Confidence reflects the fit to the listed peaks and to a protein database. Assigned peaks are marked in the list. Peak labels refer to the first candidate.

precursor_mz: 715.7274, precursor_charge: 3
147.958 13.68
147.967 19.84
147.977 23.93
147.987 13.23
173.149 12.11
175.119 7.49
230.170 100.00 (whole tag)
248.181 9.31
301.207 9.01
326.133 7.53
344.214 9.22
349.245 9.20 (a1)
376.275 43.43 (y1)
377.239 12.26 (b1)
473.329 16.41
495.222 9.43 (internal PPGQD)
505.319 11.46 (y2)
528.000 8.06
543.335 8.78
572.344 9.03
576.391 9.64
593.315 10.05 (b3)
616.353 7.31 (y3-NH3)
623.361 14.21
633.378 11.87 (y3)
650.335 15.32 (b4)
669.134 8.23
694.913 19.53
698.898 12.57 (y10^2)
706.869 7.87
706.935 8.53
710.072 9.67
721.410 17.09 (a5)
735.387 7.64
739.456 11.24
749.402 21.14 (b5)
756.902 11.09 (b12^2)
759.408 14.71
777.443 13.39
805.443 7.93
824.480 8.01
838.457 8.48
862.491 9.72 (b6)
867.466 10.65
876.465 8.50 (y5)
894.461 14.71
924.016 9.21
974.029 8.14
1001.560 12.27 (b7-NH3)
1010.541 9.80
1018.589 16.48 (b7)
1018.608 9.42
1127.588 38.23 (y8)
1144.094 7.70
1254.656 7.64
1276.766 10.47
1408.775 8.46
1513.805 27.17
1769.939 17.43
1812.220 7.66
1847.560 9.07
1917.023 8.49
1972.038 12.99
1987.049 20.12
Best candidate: (+229.16)-FSEGVLRPPGQDQEK(+229.16) (very high)
Calculated mass: 2144.1632 Da | Mass error: -1.3 ppm | Explained intensity: 42% | Bonds covered: 10 of 14 | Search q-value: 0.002 | Neutral mass: 2144.160 Da | Residues the ladder does not order: S2-E3, P8-G10, Q11-D12

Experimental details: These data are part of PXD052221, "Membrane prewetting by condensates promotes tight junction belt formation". Derived from Canis lupus familiaris. Sample conditions: strain: MDCK-II. Proteins were digested with trypsin. The experiment used Orbitrap Fusion Lumos as its mass spectrometer.